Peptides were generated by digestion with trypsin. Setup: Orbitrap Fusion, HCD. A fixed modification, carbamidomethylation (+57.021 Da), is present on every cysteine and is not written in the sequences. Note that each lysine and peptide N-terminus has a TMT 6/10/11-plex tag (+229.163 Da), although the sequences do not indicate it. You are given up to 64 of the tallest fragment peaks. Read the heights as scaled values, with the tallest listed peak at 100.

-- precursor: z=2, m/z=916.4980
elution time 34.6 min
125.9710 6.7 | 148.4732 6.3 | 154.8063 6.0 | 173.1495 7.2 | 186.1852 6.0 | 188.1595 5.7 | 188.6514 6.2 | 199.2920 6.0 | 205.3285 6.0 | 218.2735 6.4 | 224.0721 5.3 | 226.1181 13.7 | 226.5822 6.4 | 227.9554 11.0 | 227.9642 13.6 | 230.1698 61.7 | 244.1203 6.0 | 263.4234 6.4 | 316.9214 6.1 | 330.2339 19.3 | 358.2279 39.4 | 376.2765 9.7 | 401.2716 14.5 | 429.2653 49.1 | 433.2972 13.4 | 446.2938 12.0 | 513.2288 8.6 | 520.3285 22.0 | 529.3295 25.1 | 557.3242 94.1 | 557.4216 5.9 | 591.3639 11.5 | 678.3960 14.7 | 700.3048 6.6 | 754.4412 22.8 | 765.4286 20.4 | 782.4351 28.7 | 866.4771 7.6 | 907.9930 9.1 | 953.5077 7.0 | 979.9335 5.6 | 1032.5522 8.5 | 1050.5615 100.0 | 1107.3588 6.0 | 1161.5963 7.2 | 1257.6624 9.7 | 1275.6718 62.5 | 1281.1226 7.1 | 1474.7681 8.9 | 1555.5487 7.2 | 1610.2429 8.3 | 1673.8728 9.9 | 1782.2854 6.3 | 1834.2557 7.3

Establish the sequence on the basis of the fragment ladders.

For the precursor at m/z 916.4980 in charge state 2+, the neutral mass is 1830.981 Da.

y-ion series, C-terminus onward, starting at 19.018 (water plus a proton):
y1 376.2765: +357.2587 = K(+229.16)
y2 433.2972: +57.0207 = G
y3 520.3285: +87.0313 = S
y4 591.3639: +71.0354 = A
y5 678.3960: +87.0321 = S
y6 765.4286: +87.0326 = S
y7 866.4771: +101.0485 = T
y8 953.5077: +87.0306 = S
y9 1050.5615: +97.0538 = P
y11 1275.6718: +225.1103 = possibly P + Q
y13 1474.7681: +199.0963 = possibly A + Q
Interval from the last y ion to the full peptide (MH+): 357.22 = Q with the terminal +229.16

b ladder (N-terminus first), start = proton (1.007):
b1 358.2279: +357.2206 = Q with the terminal +229.16
b2 429.2653: +71.0374 = A
b3 557.3242: +128.0589 = Q
b5 782.4351: +225.1109 = possibly P + Q

Putting the steps together: QAQ[225.1109 Da]PSTSSASGK. This is not a full sequence.

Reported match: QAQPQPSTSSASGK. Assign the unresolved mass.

225.1109 Da is PQ, whose residues add up to 225.111.
Total: 1830.984 Da calculated, 1830.981 Da from the precursor.

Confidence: very strong, 99%
Assignments:
226.1181: internal QP
230.1698: cleaved tag
330.2339: a1
358.2279: b1
376.2765: y1
401.2716: a2
429.2653: b2
433.2972: y2
520.3285: y3
529.3295: a3
557.3242: b3
591.3639: y4
678.3960: y5
754.4412: a5
765.4286: y6
782.4351: b5
866.4771: y7
907.9930: prec-NH3++
953.5077: y8
1032.5522: y9-H2O
1050.5615: y9
1161.5963: y10-NH3
1257.6624: y11-H2O
1275.6718: y11
1474.7681: y13